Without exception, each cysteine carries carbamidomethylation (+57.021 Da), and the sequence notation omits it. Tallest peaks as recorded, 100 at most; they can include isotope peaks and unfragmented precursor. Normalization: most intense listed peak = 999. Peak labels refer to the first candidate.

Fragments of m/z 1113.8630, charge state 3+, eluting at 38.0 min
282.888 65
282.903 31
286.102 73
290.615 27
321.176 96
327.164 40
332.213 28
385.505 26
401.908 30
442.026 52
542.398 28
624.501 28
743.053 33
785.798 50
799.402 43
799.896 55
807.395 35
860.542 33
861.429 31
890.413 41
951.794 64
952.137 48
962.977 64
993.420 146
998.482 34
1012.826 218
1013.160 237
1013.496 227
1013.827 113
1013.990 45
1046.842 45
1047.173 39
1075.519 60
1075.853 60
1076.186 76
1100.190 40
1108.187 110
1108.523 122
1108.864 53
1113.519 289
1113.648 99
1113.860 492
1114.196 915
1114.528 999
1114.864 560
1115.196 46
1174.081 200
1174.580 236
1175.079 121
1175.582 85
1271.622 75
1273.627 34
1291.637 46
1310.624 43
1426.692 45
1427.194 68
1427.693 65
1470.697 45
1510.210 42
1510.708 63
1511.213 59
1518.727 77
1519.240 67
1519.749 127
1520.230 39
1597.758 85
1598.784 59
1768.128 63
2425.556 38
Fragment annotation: 321.176 (y3), 890.413 (y9), 1271.622 (y12), 1597.758 (y15), 799.402 (y15 2+), 1174.081 (y22 2+), 1426.692 (y27 2+), 1518.727 (y29 2+), 1012.826 (y29 3+), 1075.519 (y31 3+), 993.420 (b10), 1510.210 (b29 2+), 286.102 (b3-H2O), 1108.187 (precursor-NH3 3+), 1113.860 (precursor 3+), 327.164 (internal-PQT), 1013.160 (y29 3+ iso1), 1013.496 (y29 3+ iso2), 1013.827 (y29 3+ iso3), 1075.853 (y31 3+ iso1), 1076.186 (y31 3+ iso2), 1108.523 (precursor-NH3 3+ iso1), 1108.864 (precursor-NH3 3+ iso2), 1114.196 (precursor 3+ iso1), 1114.528 (precursor 3+ iso2), 1114.864 (precursor 3+ iso3), 1174.580 (y22 2+ iso1), 1175.079 (y22 2+ iso2), 1175.582 (y22 2+ iso3), 1427.194 (y27 2+ iso1), 1427.693 (y27 2+ iso2), 1510.708 (b29 2+ iso1), 1511.213 (b29 2+ iso2), 1519.240 (y29 2+ iso1), 1519.749 (y29 2+ iso2)
Peptide: DSTPSPSSPHPPQTPQTPQTPQRPAQSADSSK
Match probability: 0.60

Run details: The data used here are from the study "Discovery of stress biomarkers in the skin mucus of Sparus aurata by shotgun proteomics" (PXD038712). Organism: Sparus aurata. Recorded for this sample: material: skin mucus; treatment: hypoxia. Proteolysis was carried out with trypsin. Mass spectrometer used: Q Exactive.